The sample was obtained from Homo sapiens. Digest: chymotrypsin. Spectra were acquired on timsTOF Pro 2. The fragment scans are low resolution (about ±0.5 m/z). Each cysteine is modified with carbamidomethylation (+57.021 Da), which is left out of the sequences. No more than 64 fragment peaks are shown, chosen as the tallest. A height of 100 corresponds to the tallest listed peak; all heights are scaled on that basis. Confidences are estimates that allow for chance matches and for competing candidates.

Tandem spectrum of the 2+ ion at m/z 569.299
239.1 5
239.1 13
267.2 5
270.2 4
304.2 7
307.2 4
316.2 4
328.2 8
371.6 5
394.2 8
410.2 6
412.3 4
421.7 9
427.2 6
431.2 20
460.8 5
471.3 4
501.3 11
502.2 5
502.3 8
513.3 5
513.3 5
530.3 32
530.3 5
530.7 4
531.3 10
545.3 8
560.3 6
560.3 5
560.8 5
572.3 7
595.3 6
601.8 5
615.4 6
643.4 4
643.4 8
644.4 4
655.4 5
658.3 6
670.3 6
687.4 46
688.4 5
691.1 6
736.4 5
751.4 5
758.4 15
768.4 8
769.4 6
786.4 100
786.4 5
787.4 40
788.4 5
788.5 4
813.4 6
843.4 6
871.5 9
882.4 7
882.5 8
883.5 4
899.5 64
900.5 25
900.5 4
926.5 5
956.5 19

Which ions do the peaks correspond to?
b4 501.3, b5 572.3, b6 687.4, b7 786.4, b8 899.5, b9 956.5, b6-NH3 670.3, b7-H2O 768.4, b8-NH3 882.5, a7 758.4, a8 871.5, y2 or b2-H2O 239.1, b4 isotope 502.2, b6 isotope 688.4, b8-NH3 isotope 883.5, b8 isotope 900.5

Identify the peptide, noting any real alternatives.
KQPFADVIGY (very strong)

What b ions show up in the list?
b4, b5, b6, b7, b8 and b9.